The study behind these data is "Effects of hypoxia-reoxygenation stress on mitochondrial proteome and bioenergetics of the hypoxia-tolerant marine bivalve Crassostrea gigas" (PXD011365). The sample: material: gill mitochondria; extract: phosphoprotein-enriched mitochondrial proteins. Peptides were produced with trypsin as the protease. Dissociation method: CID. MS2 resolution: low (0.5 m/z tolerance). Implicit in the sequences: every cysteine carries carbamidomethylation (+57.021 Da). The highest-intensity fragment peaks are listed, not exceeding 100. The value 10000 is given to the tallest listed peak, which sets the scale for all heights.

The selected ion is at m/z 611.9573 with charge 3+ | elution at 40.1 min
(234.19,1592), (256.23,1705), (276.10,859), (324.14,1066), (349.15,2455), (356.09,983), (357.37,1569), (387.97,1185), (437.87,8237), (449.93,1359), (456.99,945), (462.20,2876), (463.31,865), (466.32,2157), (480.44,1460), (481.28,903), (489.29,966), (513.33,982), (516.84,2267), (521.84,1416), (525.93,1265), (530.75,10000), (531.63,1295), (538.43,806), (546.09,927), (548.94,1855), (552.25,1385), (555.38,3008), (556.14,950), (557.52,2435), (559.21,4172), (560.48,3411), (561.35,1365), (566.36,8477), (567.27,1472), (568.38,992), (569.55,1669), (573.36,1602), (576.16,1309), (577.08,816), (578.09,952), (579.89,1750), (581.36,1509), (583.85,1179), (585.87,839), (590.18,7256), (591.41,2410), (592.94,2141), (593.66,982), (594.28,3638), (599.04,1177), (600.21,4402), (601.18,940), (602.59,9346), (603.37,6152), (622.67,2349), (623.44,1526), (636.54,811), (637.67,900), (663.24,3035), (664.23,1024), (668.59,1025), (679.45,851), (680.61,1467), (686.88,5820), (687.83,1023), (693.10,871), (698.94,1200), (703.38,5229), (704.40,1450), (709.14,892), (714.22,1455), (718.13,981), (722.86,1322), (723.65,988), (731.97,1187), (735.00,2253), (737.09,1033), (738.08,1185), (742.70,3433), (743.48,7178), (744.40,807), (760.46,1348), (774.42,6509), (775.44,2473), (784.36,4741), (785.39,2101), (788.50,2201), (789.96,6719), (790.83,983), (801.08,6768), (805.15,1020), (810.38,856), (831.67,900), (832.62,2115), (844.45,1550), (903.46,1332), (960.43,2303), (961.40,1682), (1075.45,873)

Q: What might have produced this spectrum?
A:
* VRPCSNCGEALQIDSK (99%)

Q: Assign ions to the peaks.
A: 234.19 [y2], 349.15 [y3], 462.20 [y4], 590.18 [y5], 703.38 [y6], 774.42 [y7], 903.46 [y8], 960.43 [y9], 789.96 [y14(2+)], 256.23 [b2], 513.33 [b4], 600.21 [b5], 714.22 [b6], 437.87 [b7(2+)], 466.32 [b8(2+)], 530.75 [b9(2+)], 566.36 [b10(2+)], 686.88 [b12(2+)], 743.48 [b13(2+)], 801.08 [b14(2+)], 844.45 [b15(2+)], 463.31 [y4+i], 601.18 [b5+i], 704.40 [y6+i], 775.44 [y7+i], 961.40 [y9+i]